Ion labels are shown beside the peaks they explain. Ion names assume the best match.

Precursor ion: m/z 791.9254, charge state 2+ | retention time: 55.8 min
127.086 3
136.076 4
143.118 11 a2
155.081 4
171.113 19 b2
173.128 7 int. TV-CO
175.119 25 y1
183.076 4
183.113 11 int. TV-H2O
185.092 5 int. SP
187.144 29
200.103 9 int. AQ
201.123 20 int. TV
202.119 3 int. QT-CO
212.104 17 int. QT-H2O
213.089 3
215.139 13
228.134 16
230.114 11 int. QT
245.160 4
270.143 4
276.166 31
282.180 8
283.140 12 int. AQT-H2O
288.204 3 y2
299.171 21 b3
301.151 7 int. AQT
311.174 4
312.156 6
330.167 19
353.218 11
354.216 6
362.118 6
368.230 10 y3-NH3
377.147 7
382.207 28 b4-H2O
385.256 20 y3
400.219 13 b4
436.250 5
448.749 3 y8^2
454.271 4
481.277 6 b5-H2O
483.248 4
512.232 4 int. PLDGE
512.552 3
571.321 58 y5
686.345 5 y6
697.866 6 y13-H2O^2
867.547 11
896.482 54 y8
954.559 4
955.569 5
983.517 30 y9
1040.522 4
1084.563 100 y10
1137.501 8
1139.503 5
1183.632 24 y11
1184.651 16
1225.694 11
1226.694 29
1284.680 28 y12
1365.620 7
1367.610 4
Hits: {"VAQTVTSPLDGEPIR": 0.99}
Modified residues: none
Formula: C68H115N19O24
Theoretical neutral mass: 1581.8362 Da
Explained intensity: 65%
Cleavages seen: 11 of 14
Source protein: guanylate cyclase (PTSG_01944, F2TZE7)
Residues: 603-617
Precursor neutral mass: 1581.836 Da
Order not shown by the fragments: V1-A2, P8-L9, G11-E12

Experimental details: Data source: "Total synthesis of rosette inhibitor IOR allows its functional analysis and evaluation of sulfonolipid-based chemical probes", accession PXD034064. Enzymatic digestion was performed using trypsin.